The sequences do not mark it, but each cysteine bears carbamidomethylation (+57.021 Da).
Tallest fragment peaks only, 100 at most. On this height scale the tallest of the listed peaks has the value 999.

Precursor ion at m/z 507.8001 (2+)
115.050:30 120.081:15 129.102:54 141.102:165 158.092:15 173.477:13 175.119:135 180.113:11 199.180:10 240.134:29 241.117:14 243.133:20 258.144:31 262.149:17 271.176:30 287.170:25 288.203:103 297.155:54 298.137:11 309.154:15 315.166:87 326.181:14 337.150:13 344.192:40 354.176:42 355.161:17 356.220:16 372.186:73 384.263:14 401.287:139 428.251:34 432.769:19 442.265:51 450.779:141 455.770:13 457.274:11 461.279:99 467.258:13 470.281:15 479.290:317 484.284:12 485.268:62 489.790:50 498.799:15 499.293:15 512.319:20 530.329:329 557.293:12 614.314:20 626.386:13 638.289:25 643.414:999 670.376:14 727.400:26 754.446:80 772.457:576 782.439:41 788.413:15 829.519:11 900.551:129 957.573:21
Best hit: K(+114.04)EIEILR (highly likely)
Modified residues: a diglycine remnant of ubiquitin on K1; Elemental formula: C44H79N13O14; Monoisotopic mass: 1013.5869 Da; Mass error: -1.3 ppm; Explained intensity: 63%; Measured neutral mass: 1013.586 Da
Interpreted peaks: y1-NH3 158.092; y1 175.119; internal EI 243.133; y2-NH3 271.176; y2 288.203; a2 344.192; b2-H2O 354.176; b2-NH3 355.161; internal IEI 356.220; b2 372.186; y3-NH3 384.263; y3 401.287; a3 457.274; b3-H2O 467.258; b3 485.268; p-H2O++ 498.799; y4-H2O 512.319; y4 530.329; b4 614.314; y5-NH3 626.386; y5 643.414; b5 727.400; y6-H2O 754.446; y6 772.457

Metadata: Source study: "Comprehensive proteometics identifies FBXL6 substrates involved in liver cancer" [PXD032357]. Sample organism: Mus musculus. Experimental condition: material: liver tissue; health: hepatocellular carcinoma. Proteolysis was carried out with trypsin. Fragmentation was carried out by HCD, with Orbitrap Fusion as the instrument.